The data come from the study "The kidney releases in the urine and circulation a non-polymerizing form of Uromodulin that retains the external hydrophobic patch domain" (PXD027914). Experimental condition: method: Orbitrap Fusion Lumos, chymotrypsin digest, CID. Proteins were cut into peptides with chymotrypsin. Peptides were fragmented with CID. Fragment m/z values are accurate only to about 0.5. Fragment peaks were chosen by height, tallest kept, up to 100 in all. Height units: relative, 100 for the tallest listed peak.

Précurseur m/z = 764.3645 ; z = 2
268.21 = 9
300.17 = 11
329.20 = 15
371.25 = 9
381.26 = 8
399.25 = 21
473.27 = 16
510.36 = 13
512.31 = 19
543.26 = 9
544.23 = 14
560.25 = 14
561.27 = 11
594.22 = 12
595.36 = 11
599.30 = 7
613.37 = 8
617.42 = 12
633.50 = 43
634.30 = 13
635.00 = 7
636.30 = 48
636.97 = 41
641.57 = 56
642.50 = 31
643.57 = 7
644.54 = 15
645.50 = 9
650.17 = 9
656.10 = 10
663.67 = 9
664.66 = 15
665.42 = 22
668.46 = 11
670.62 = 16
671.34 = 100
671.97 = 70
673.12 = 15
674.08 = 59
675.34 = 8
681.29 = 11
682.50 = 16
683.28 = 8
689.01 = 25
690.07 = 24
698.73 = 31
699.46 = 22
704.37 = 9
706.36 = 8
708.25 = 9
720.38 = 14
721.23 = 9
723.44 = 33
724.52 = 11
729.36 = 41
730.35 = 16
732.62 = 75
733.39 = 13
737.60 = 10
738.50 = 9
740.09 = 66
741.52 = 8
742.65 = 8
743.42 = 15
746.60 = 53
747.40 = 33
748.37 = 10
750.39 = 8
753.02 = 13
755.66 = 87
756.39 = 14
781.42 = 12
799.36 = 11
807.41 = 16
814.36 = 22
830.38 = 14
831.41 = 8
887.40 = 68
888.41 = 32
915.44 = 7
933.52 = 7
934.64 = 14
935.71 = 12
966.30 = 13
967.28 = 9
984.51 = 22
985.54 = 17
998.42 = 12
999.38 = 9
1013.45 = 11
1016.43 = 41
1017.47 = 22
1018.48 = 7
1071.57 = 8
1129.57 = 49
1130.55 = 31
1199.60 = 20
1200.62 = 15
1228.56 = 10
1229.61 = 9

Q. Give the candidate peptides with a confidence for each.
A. MPAVLEGTGKSQM[+15.9949]Y, probability 99%

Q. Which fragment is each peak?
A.
b3 300.17
y2 329.20
a4 371.25
b4-H2O 381.26
b4 399.25
b5 512.31
y4 544.23
a6 613.37
b13^2 674.08
y13^2 698.73
y6 729.36
y6+i 730.35
precursor-H2O^2 755.66
b8-H2O 781.42
b8 799.36
y7 830.38
y7+i 831.41
y8 887.40
y8+i 888.41
b10 984.51
b10+i 985.54
y9-H2O 998.42
y9-H2O+i 999.38
y9 1016.43
y9+i 1017.47
b11 1071.57
y10 1129.57
y10+i 1130.55
b12 1199.60
b12+i 1200.62
y11 1228.56
y11+i 1229.61

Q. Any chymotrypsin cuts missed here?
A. 1, after L5.

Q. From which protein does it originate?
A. Hyaluronidase-1 (HYAL1, Q12794), residues 248 to 261.

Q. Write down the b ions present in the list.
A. b3, b4, b5, b8, b10, b11, b12 and b13.

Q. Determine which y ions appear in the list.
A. y2, y4, y6, y7, y8, y9, y10, y11 and y13.